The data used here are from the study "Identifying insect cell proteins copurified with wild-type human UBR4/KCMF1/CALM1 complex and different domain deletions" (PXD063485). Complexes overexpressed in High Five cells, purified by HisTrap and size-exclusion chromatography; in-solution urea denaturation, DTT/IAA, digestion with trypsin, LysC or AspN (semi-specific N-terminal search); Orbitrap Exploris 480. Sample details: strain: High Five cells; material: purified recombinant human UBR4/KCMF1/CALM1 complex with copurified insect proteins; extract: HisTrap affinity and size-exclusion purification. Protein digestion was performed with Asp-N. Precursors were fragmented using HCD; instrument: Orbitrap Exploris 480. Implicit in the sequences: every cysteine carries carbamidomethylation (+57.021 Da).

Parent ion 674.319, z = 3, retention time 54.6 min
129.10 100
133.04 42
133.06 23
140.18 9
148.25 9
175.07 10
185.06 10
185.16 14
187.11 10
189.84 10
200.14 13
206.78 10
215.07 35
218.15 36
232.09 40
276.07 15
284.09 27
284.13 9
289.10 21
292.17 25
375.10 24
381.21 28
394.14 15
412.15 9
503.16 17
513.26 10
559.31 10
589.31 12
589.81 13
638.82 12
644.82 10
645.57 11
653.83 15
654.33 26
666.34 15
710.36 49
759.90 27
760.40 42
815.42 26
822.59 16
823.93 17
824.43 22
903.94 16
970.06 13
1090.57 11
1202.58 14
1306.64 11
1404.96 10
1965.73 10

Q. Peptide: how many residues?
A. It has 17 residues.

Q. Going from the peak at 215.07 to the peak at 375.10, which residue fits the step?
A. A difference of 160.03 is observed; it matches cysteine (C) with carbamidomethylation, residue mass 160.03.

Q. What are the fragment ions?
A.
ion	m/z
immonium C(cam)	133.04
y2-H2O	200.14
b2	215.07
y2	218.15
b3	375.10
y3	381.21
b4	503.16
y10²⁺	589.31
y10²⁺ M+1	589.81
y11-H2O²⁺	644.82
y11²⁺	653.83
y12²⁺	710.36
y13²⁺	759.90
y13²⁺ M+1	760.40
y14-NH3²⁺	815.42
y14²⁺	823.93
y14²⁺ M+1	824.43
y15²⁺	903.94
y9	1090.57
y11	1306.64

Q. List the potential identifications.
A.
1. [Acetyl]-GDCQVIESSDRHTLYKA (prob. 0.99)

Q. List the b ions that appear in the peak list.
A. b2, b3 and b4.

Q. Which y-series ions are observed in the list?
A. y2, y3, y9, y10, y11, y12, y13, y14 and y15.

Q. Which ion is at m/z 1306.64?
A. Ion: y11. m/z: 1306.64. Corresponds to the last 11 residues (ESSDRHTLYKA), charge 1+.